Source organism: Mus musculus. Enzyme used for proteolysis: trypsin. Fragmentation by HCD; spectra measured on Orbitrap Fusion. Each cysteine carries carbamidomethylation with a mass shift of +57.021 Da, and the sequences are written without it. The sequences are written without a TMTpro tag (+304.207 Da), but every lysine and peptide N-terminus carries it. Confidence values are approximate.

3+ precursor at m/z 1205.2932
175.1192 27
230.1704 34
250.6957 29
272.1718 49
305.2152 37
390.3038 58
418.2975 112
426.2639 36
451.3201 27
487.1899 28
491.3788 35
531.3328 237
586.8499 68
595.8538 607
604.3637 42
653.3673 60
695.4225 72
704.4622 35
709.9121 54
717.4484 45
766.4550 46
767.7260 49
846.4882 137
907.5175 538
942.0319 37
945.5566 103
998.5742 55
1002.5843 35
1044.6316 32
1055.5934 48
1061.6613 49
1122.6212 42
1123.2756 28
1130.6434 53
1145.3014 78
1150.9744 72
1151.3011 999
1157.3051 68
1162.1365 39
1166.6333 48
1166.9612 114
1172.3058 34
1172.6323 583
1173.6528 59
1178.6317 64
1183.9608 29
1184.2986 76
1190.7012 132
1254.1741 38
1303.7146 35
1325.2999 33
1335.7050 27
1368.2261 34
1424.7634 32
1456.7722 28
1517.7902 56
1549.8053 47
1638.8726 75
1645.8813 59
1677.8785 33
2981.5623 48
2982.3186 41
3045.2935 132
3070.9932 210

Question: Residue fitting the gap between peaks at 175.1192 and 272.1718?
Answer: A gap of 97.0526 fits proline (P), residue mass 97.0528.

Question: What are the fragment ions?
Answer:
175.1192 y1 +R
272.1718 y2 +P
695.4225 y6
426.2639 y7(2+) +R
1061.6613 y9 +PI
531.3328 y9(2+)
1190.7012 y10 +E
595.8538 y10(2+)
653.3673 y11(2+) +D
709.9121 y12(2+) +I
766.4550 y13(2+) +I
907.5175 y16(2+) +PGQ
418.2975 b1 +I
604.3637 b3 +GE
717.4484 b4 +L
846.4882 b5 +E
945.5566 b6 +V
1002.5843 b7 +G
1130.6434 b8 +Q
1044.6316 y9-17
586.8499 y10-18(2+)
942.0319 y17-98(2+)
998.5742 y18-98(2+)
1055.5934 y19-98(2+)
1335.7050 y24-98(2+)
1456.7722 y26-98(2+)
390.3038 a1
1172.6323 parent-98(3+)
1183.9608 parent-64(3+)
305.2152 cleaved tag
1184.2986 parent-64(3+) iso1

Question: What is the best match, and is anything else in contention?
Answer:
1) IGELEVGQM(ox)ENIS(ph)PGQIIDEPIRPVNIPR | 0.99

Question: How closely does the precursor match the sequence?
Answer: The error is +0.8 ppm relative to the theoretical m/z of 1205.2922.

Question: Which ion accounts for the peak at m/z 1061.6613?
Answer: The signal at m/z 1061.6613 is annotated y9: the last 9 residues (PIRPVNIPR), charge 1+.

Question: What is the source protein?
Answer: Unconventional myosin-Va (Myo5a, Q99104), residues 1438 to 1466.

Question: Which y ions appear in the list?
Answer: y1, y2, y6, y7, y9, y10, y11, y12, y13 and y16.